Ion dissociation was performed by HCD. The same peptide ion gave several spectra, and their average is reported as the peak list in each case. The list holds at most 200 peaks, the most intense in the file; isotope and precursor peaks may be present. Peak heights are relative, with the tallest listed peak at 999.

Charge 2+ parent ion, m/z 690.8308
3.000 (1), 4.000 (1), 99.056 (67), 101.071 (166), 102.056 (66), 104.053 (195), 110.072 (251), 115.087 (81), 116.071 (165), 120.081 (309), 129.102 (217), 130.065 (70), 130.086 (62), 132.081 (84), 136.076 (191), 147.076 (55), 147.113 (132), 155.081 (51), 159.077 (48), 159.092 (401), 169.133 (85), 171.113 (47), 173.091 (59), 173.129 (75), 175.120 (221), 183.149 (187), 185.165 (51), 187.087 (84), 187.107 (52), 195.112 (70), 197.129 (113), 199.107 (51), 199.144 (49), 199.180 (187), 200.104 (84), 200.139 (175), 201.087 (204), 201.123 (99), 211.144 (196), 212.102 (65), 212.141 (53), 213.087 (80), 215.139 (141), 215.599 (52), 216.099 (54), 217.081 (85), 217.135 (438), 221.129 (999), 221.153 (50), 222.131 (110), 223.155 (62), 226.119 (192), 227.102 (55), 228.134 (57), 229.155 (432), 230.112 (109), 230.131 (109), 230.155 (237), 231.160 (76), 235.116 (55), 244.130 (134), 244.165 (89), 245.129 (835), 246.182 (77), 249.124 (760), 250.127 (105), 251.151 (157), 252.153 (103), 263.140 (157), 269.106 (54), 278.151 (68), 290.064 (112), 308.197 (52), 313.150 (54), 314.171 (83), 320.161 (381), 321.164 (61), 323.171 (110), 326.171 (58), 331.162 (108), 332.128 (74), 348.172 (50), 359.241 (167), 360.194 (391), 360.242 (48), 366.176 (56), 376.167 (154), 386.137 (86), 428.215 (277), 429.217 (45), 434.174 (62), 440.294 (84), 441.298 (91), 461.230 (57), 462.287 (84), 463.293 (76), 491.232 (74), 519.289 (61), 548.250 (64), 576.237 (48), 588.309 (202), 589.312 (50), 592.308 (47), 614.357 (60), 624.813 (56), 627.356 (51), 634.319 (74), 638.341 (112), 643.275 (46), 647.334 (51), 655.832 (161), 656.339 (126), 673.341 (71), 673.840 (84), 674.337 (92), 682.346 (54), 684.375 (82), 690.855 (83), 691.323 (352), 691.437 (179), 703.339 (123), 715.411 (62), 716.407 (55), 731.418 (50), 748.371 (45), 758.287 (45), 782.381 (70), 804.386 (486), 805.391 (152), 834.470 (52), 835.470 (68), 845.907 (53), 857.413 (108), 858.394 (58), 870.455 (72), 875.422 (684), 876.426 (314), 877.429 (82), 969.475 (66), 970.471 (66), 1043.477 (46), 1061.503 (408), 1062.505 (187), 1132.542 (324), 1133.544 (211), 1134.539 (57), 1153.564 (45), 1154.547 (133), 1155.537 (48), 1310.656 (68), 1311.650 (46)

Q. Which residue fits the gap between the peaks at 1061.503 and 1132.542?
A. Taking the difference yields 71.039, in agreement with alanine (A), residue mass 71.037.

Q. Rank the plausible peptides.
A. TFAWATDNDALR
Est. probability: 0.99
Lower-ranked matches: -

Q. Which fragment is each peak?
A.
120.081,Imm-F
159.092,Imm-W
175.120,y1
221.129,a2
222.131,a2+i
249.124,b2
250.127,b2+i
320.161,b3
321.164,b3+i
359.241,y3
360.242,y3+i
588.309,y5
589.312,y5+i
703.339,y6
804.386,y7
805.391,y7+i
857.413,y8-H2O
858.394,y8-NH3
875.422,y8
876.426,y8+i
877.429,y8+2i
1061.503,y9
1062.505,y9+i
1132.542,y10
1133.544,y10+i
1134.539,y10+2i

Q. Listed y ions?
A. y1, y3, y5, y6, y7, y8, y9 and y10.

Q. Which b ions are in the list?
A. b2 and b3.

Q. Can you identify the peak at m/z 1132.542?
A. The signal at m/z 1132.542 corresponds to y10, namely the last 10 residues (AWATDNDALR), charge 1+.